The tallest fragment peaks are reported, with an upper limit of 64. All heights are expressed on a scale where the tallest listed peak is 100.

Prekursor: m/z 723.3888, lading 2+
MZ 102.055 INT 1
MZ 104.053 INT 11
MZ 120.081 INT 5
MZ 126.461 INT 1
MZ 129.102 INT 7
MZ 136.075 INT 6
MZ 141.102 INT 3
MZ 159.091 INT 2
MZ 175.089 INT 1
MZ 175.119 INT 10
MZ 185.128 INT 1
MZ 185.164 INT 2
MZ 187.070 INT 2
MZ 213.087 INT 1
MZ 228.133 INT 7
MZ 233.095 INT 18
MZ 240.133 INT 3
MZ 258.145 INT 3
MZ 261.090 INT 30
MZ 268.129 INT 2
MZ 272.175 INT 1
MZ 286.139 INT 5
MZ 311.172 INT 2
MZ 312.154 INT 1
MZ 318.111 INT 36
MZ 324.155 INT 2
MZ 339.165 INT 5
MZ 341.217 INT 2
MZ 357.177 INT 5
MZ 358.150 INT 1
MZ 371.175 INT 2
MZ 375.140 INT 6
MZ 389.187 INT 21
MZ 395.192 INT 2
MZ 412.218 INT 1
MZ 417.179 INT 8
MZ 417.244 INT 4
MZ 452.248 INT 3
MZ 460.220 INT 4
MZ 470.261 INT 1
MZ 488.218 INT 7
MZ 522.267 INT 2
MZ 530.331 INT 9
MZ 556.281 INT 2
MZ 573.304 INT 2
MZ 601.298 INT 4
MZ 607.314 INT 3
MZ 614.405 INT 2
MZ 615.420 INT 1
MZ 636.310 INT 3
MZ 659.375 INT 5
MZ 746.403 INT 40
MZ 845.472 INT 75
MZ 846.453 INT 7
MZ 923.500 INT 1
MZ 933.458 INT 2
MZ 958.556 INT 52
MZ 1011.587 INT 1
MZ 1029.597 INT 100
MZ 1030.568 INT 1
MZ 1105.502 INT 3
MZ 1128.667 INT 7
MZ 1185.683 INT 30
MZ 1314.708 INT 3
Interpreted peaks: 102.055 imm E, 104.053 imm M, 175.119 y1, 185.128 internal AI, 187.070 internal EG, 228.133 internal GVA, 233.095 a2, 261.090 b2, 268.129 internal EGV-H2O, 286.139 internal EGV, 318.111 b3, 341.217 internal GVAI, 357.177 internal EGVA, 389.187 a4, 417.179 b4, 417.244 y3, 460.220 a5, 488.218 b5, 530.331 y4, 573.304 a6, 601.298 b6, 659.375 y5, 746.403 y6, 845.472 y7, 958.556 y8, 1011.587 y9-H2O, 1029.597 y9, 1128.667 y10, 1185.683 y11, 1314.708 y12
Peptide matches:
- MEGVAIVSEIIER (99%)
Monoisotopic mass: 1444.7596 Da
Precursor error: +2.4 ppm
Explained intensity: 85%
Cleavages seen: 11 of 12
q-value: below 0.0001
Protein: MTHFR SAM-binding regulatory domain-containing protein (SMACR_06582, A0A8S8ZTK8)
Organism: Sordaria macrospora
Neutral mass: 1444.763 Da
Residues whose order the peaks leave open: I11-E12

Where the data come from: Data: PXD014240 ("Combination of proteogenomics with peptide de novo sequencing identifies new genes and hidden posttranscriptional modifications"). Taxon: Sordaria macrospora. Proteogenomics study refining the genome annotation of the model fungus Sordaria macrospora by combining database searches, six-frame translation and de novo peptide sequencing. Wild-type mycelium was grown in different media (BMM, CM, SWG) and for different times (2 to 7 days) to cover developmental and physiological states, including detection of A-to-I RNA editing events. Sample details: strain: R19027 (wild type); genotype: wild type; genome: PRJNA391581; material: mycelium; time: 7 days; medium: BMM liquid medium; method: trypsin digestion, pH 8. Proteins were proteolysed with trypsin.